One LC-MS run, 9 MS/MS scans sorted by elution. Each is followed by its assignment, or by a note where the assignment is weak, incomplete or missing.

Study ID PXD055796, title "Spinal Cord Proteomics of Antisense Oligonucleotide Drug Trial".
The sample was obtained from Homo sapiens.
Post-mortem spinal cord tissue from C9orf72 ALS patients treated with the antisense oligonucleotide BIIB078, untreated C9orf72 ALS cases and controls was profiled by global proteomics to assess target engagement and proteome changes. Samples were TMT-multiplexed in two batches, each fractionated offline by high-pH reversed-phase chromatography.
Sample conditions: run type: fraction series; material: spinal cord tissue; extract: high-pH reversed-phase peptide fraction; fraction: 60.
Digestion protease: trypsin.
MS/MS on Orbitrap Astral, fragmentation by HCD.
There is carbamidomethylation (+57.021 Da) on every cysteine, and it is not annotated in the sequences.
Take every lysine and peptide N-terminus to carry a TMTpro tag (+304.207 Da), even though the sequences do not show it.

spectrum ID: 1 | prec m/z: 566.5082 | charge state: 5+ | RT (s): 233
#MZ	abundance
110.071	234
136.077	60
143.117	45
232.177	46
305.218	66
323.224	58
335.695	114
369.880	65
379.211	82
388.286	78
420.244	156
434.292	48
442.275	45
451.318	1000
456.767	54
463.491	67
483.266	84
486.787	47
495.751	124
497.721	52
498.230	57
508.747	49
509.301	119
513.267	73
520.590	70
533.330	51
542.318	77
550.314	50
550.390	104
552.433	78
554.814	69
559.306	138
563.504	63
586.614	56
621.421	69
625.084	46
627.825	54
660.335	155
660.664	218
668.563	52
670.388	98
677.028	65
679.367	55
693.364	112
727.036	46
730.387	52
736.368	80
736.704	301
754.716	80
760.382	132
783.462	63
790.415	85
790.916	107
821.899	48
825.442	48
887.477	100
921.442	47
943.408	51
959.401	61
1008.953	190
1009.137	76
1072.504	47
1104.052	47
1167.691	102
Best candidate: DLHIQSHISENRDEVEAVK picked at isotope +1 (confidence 99%)
Formula: C109[13C]14H201N31[15N]4O40
Explained intensity: 52%
Taxon: Homo sapiens
What each peak is:
mz,ion
110.071,imm H
335.695,b3 2+
379.211,b7 3+
420.244,b1
434.292,y1-NH3
451.318,y1
533.330,b2
550.390,y2
559.306,b7-H2O 2+
621.421,y3
660.335,b14 3+
660.664,b14 3+ iso1
670.388,b3
693.364,b15 3+
736.368,b16 3+
736.704,b16 3+ iso1
783.462,b4
790.415,y11 2+
790.916,y11 2+ iso1
1104.052,b16 2+

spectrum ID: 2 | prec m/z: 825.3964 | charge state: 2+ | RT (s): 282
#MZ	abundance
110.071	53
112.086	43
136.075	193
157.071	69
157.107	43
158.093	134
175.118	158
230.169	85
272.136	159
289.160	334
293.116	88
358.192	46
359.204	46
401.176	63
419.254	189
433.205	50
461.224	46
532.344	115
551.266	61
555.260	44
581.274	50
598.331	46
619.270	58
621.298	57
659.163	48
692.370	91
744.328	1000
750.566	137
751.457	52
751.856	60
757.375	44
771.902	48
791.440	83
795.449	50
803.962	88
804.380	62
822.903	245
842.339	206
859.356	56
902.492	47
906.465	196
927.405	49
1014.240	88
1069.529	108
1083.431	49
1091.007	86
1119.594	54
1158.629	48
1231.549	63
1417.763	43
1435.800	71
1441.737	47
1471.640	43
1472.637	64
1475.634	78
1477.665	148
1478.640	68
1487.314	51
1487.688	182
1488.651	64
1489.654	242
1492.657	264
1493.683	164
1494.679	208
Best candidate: NLCVDYYENR (confidence 99%)
Formula: C65[13C]7H109N17[15N]2O23S
Explained intensity: 47%
Taxon: Homo sapiens
What each peak is:
mz,ion
112.086,imm R-NH3
136.075,imm Y
157.107,y1-H2O
158.093,y1-NH3
175.118,y1
272.136,y2-NH3
289.160,y2
401.176,y3-NH3
419.254,b1
532.344,b2
581.274,y4
692.370,b3
744.328,y5
791.440,b4
842.339,y6-NH3
859.356,y6
906.465,b5
1069.529,b6
1231.549,y9

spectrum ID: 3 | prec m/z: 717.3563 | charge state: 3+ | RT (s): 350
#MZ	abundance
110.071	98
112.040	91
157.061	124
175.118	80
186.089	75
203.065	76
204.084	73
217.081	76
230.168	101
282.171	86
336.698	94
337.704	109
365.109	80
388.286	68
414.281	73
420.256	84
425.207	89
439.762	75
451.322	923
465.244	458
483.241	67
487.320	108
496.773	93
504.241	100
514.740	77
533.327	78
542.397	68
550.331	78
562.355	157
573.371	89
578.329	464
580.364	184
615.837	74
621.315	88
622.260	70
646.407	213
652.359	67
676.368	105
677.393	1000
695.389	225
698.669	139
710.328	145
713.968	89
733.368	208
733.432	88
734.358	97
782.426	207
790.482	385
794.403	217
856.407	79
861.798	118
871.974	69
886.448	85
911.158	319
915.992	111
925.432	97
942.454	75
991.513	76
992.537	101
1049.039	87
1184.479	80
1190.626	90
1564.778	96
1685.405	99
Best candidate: CIVLSDDTCSDEK (confidence 99%)
Formula: C76[13C]14H150N18[15N]4O33S2
Explained intensity: 48%
Taxon: Homo sapiens
What each peak is:
mz,ion
203.065,int. SD
217.081,int. DT
282.171,y2-NH3 2+
451.322,y1
465.244,b1
550.331,a2
562.355,y2-H2O
578.329,b2
580.364,y2
677.393,b3
695.389,y3
782.426,y4
790.482,b4
925.432,y5-NH3
942.454,y5
992.537,b6

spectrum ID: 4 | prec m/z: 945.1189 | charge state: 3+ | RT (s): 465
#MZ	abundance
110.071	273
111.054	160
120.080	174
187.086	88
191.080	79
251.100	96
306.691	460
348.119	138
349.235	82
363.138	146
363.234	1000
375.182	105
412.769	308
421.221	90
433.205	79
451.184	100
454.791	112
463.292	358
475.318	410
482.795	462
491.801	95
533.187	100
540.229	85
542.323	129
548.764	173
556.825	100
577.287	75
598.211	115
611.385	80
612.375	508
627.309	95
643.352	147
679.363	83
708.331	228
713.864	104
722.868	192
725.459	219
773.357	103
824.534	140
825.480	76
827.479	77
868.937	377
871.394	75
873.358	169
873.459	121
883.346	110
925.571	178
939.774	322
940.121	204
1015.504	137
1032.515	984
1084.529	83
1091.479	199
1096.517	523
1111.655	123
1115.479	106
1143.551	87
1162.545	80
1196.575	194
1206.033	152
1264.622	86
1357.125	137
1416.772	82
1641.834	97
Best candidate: VAHIVTGEMDSYEPGAYTEGVM[Oxidation]R picked at isotope +1 (confidence 99%)
Formula: C116[13C]7H191N29[15N]2O41S2
Explained intensity: 55%
Taxon: Homo sapiens
What each peak is:
mz,ion
110.071,imm H
251.100,int. SY
306.691,b3 2+
363.234,b4 2+
412.769,b5 2+
421.221,y3
451.184,int. YTEG
463.292,b6 2+
475.318,b2
482.795,b7-H2O 2+
491.801,b7 2+
548.764,y10 2+
612.375,b3
679.363,b10 2+
708.331,y6
713.864,b11-H2O 2+
722.868,b11 2+
725.459,b4
824.534,b5
868.937,b13 2+
871.394,y7
925.571,b6
1096.517,y10
1111.655,b8
1206.033,y22-H2O 2+

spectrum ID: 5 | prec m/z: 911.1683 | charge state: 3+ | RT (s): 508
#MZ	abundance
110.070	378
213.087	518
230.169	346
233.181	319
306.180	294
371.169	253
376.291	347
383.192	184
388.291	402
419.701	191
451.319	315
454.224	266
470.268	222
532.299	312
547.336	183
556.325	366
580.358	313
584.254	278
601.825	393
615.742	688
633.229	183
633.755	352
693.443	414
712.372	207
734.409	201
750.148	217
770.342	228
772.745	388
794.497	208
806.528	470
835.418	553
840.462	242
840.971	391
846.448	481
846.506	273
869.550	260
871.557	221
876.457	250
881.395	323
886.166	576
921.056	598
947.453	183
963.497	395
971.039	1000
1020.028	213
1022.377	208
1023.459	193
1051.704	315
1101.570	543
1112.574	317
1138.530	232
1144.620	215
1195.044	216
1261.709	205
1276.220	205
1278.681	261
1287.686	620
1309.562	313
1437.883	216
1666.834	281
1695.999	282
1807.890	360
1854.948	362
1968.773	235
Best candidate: VEN[Deamidated]EDMNKDQILLEK (confidence 30%)
What each peak is:
mz,ion
376.291,a1
451.319,y1
580.358,y2
693.443,y3
806.528,y4
846.506,y9-NH3 2+
963.497,b11 2+
1020.028,b12 2+
1023.459,b6
1666.834,b9-H2O

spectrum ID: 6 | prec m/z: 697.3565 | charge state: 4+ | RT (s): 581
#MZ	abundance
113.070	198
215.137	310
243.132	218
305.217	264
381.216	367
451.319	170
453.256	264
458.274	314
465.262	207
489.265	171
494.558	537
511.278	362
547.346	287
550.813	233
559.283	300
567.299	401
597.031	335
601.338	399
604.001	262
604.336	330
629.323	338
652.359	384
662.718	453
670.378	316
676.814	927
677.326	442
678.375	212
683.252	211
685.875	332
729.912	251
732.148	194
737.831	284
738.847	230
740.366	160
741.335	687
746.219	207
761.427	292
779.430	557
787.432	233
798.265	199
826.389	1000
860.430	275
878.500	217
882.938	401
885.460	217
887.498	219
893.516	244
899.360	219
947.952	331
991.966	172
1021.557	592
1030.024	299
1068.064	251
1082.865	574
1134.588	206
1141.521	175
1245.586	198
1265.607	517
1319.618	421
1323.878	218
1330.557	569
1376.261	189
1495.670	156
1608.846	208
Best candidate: LEMTLEIVAESEHEERPAGQGR picked at isotope +1 (confidence 90%)
Formula: C111[13C]7H194N32[15N]2O41S
Explained intensity: 29%
Taxon: Homo sapiens
What each peak is:
mz,ion
494.558,y13 3+
547.346,b2
676.814,y12 2+
678.375,b3
741.335,y13 2+
761.427,b4-H2O
779.430,b4
826.389,y15 2+
882.938,y16 2+
1021.557,b6
1265.607,y11

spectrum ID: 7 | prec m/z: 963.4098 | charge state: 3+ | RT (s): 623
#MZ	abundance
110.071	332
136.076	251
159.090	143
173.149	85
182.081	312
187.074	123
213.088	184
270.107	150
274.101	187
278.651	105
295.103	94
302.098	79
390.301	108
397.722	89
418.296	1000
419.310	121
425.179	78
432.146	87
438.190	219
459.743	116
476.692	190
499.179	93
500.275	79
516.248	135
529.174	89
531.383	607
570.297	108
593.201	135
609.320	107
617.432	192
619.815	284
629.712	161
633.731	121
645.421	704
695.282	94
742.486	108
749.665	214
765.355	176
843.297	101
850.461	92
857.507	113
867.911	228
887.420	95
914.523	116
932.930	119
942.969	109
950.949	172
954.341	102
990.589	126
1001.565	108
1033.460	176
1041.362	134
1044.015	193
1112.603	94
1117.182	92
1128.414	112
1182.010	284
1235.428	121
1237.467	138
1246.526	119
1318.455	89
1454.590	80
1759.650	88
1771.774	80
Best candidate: LINPDGSESGCGGWGHMMGDEGSAY (confidence 90%)
Formula: C114[13C]7H179N31[15N]2O43S3
Explained intensity: 50%
Taxon: Homo sapiens
What each peak is:
mz,ion
110.071,imm H
136.076,imm Y
159.090,imm W
182.081,y1
213.088,int. PD
270.107,int. PDG
274.101,int. GSE
302.098,int. GDE
390.301,a1
418.296,b1
438.190,int. GWGH
531.383,b2
617.432,a3
645.421,b3
742.486,b4
857.507,b5
914.523,b6
1001.565,b7
1112.603,b8-H2O
1182.010,b20 2+
1246.526,b21 2+

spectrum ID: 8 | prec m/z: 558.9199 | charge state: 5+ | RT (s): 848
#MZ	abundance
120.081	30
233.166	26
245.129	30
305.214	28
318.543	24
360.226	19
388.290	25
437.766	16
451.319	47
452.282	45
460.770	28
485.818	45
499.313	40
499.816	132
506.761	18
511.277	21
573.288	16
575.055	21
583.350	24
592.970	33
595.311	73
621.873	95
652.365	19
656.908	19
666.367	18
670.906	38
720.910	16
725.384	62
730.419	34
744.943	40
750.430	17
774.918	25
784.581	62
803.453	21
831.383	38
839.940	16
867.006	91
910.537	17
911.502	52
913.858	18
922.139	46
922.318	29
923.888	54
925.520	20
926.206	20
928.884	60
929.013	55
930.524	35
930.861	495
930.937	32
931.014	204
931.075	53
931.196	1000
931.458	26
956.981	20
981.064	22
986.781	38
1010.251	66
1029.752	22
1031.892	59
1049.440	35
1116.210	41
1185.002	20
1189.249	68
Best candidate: FNKPFVFLMIEQNTK with a sodium ion in place of a proton (+21.982 Da); the site is not settled (confidence 90%)
Taxon: Homo sapiens
What each peak is:
mz,ion
120.081,imm F
305.214,whole tag
451.319,y1
452.282,b1
499.816,b3 2+
595.311,y7 2+
621.873,b5 2+
725.384,y9 2+
744.943,b7 2+
774.918,y10 2+
839.940,y11-NH3 2+
867.006,b9 2+
930.861,p 3+

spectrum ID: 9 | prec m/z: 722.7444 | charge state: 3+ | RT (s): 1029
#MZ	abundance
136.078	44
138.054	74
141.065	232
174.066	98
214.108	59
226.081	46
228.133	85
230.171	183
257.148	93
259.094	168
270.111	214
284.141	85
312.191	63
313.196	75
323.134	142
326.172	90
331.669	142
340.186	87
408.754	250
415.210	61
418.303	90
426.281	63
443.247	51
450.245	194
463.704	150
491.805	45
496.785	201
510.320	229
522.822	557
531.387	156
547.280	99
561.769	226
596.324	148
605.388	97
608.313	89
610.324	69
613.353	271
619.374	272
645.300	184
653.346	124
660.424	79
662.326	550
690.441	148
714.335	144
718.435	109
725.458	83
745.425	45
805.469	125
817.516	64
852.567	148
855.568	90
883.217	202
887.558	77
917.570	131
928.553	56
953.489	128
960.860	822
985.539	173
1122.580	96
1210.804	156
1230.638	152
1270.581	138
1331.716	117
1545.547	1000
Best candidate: LNSVVQVLFSIPDFQR (confidence 80%)
What each peak is:
mz,ion
331.669,y5 2+
418.303,b1
450.245,y3
619.374,b3
645.300,y5-NH3
662.326,y5
718.435,b4
817.516,b5
928.553,b6-NH3
1122.580,y9
1331.716,y11-H2O